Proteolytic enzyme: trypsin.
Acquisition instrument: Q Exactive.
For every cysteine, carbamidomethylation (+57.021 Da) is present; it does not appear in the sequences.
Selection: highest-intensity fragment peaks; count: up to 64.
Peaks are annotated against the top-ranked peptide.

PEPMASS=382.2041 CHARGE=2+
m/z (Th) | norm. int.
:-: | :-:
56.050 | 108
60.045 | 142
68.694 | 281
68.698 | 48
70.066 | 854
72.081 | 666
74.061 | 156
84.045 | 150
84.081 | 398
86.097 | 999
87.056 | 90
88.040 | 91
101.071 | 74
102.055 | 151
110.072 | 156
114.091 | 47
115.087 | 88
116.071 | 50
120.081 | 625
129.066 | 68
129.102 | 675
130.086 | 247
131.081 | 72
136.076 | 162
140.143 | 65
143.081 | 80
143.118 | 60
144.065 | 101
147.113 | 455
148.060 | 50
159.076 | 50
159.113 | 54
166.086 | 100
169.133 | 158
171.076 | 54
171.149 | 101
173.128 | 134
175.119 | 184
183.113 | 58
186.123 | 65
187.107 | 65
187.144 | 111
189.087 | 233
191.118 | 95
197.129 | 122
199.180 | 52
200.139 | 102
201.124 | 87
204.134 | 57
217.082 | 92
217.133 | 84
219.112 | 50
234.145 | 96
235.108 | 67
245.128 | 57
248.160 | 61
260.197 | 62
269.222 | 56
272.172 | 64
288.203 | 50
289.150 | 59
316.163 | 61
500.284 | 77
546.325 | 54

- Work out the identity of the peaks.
  147.113 y1+
204.134 y2+
197.129 b2+
129.102 y1-H2O+
130.086 y1-NH3+
186.123 y2-H2O+
187.107 y2-NH3+
169.133 a2+
70.066 P immonium
72.081 V immonium
74.061 T immonium
84.081 K-NH3 immonium
88.040 D immonium
120.081 F immonium

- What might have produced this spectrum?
  PVDFTGK
Confidence in the match: 0.90

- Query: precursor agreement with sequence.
  The m/z calculates to 382.2029, so the error is +3.2 ppm.

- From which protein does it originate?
  Cellular retinol-binding protein type II (rbp2b, Q6IVM1), residues 2 to 8.

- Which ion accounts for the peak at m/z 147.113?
  That's y1+ at m/z 147.113, in other words the last residue (K), charge 1+.

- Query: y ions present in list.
  y1 and y2.